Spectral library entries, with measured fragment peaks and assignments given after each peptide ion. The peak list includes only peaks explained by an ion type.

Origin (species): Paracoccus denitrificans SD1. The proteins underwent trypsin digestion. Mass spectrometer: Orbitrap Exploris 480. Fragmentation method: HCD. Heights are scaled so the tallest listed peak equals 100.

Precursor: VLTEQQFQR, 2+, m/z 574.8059
84.045;3 [imm. E-H2O]
86.097;54 [imm. L/I]
101.071;9 [imm. Q]
112.087;2 [imm. R-NH3]
120.081;33 [imm. F]
158.092;2 [y1-NH3]
175.119;20 [y1]
185.165;95 [a2]
187.144;3 [int LT-CO]
197.129;2 [int LT-H2O]
203.103;12 [int TE-CO]
213.087;3 [int TE-H2O]
213.160;45 [b2]
215.139;8 [int LT]
231.098;13 [int TE]
257.124;12 [int QQ]
286.149;2 [y2-NH3]
296.197;3 [b3-H2O]
303.177;10 [y2]
314.207;7 [b3]
359.158;2 [int TEQ]
404.193;2 [int QQF]
450.245;18 [y3]
459.722;3 [y7-H2O(2+)]
516.268;7 [y8-H2O(2+)]
565.800;3 [precursor-H2O(2+)]
578.303;21 [y4]
689.335;7 [y5-NH3]
706.361;41 [y5]
817.390;2 [y6-H2O]
829.413;8 [b7-NH3]
835.406;31 [y6]
918.440;3 [y7-H2O]
919.425;8 [y7-NH3]
936.452;100 [y7]
1049.543;11 [y8]
P(correct): 0.99